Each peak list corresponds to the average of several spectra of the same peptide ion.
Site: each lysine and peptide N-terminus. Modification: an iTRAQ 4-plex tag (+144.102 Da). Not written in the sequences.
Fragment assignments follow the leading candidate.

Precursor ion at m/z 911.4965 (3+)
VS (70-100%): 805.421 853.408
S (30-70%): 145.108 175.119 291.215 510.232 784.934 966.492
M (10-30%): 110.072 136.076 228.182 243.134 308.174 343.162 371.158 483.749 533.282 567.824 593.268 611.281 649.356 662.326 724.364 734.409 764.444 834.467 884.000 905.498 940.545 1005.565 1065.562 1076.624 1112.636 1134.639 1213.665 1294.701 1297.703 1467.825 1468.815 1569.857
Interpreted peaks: 136.08 imm. Y | 145.11 cleaved tag | 175.12 y1 | 243.13 int LE | 308.17 b1 | 510.23 b3 | 567.82 y9^2 | 593.27 b4-18 | 611.28 b4 | 649.36 y10^2 | 724.36 b5 | 734.41 y12^2 | 784.93 y13^2 | 805.42 y7 | 834.47 y14^2 | 853.41 b6 | 884.00 y15^2 | 905.50 precursor-18^3 | 940.55 y16^2 | 966.49 b7 | 1065.56 b8 | 1134.64 y9 | 1213.67 b20-17^2 | 1297.70 y10
Best candidate: YSDTLELVVTGLYGKPFLSADR
ID confidence: 99%
Modifications: only the fixed ones | Molecular formula: C120[13C]6H198N28[15N]2O37 | Explained intensity: 72% | Order not shown by the fragments: S2-D3, G11-L12, G14-K15, P16-D21

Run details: Sample source (organism): Plasmodium falciparum. Fragmentation was done with HCD.